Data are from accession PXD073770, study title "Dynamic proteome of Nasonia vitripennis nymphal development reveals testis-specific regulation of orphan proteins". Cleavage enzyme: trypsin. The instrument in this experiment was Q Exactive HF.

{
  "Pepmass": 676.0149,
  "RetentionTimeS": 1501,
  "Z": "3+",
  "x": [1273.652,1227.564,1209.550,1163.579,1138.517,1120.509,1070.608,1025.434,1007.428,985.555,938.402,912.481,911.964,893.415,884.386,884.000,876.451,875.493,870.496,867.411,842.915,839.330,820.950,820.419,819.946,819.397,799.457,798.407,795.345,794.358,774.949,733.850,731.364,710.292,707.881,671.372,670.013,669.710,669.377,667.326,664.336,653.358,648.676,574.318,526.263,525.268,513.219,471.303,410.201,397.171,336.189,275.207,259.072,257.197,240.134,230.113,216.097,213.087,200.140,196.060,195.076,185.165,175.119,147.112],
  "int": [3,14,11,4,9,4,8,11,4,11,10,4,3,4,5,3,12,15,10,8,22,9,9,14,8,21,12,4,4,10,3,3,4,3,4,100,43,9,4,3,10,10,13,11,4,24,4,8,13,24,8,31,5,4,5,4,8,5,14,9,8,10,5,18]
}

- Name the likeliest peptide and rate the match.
  1. EM[Oxidation]GGSHIEVSLAKPPSDKK | 0.99

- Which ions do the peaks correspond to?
  - 147.11: y1
- 200.14: internal AK
- 213.09: b2-CH4SO
- 257.20: y2-H2O
- 259.07: b2-H2O
- 275.21: y2
- 336.19: y6^2+
- 397.17: internal PPSD
- 513.22: b10-H2O^2+
- 525.27: internal PPSDK
- 574.32: y5
- 653.36: y6-H2O
- 670.01: p-H2O^3+
- 671.37: y6
- 710.29: b7-H2O
- 774.95: y14^2+
- 799.46: y7
- 839.33: b8-H2O
- 867.41: b17-H2O^2+
- 870.50: y8
- 938.40: b9-H2O
- 1025.43: b10-H2O
- 1070.61: y10
- 1138.52: b11-H2O
- 1209.55: b12-H2O
- 1227.56: b12